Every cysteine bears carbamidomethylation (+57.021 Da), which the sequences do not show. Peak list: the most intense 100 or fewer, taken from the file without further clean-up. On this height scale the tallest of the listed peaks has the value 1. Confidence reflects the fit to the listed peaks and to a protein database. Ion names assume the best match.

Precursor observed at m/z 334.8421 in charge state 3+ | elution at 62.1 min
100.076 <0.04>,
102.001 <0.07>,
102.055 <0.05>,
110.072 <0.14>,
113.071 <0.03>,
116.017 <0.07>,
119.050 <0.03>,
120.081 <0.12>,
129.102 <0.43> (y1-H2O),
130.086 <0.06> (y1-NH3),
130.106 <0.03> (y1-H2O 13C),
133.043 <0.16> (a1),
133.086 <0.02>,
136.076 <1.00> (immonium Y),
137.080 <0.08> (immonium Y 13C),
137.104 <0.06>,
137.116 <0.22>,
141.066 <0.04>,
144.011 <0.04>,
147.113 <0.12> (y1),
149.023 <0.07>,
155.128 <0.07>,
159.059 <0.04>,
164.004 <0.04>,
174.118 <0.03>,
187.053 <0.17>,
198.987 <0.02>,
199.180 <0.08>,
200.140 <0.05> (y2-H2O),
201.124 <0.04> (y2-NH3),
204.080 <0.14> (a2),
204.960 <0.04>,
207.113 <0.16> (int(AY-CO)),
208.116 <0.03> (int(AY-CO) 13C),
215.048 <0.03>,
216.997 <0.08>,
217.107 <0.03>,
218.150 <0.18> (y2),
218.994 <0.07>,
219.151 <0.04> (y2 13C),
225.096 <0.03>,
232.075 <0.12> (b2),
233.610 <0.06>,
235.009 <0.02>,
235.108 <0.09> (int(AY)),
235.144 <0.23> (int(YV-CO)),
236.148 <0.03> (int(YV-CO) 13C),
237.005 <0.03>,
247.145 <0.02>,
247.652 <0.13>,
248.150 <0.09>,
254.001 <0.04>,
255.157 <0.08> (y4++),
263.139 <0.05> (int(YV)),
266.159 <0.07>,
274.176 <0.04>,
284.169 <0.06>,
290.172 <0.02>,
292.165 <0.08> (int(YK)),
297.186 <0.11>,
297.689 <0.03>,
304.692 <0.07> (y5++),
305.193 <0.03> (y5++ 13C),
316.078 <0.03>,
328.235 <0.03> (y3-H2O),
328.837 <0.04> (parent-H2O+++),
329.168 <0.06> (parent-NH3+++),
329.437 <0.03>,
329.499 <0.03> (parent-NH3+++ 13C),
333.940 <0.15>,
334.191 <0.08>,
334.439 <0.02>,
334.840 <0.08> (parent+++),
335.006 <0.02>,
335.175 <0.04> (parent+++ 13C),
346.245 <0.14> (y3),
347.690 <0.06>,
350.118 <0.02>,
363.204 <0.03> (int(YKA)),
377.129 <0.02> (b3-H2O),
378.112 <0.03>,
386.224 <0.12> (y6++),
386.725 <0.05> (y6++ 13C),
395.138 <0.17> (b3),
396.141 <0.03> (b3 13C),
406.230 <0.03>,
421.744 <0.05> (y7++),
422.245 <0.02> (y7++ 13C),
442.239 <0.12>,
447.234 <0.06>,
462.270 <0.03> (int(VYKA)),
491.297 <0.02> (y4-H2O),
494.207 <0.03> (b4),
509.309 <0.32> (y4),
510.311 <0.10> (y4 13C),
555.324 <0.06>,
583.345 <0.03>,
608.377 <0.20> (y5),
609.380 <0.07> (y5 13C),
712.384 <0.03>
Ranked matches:
- CAYVYKAK: confident, 99%
Precursor error: +4.0 ppm
Intensity explained: 61%
Bonds covered: 7 of 7
Order not fixed by the main ion series: none

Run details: Sample: Homo sapiens. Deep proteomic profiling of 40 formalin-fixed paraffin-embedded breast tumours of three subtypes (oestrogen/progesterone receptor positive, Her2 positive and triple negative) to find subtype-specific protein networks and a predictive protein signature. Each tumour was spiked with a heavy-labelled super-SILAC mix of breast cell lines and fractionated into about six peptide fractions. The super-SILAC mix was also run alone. Experimental condition: material: breast tumour tissue (FFPE) spiked with super-SILAC mix. Cleavage enzyme: trypsin. Fragmentation by HCD.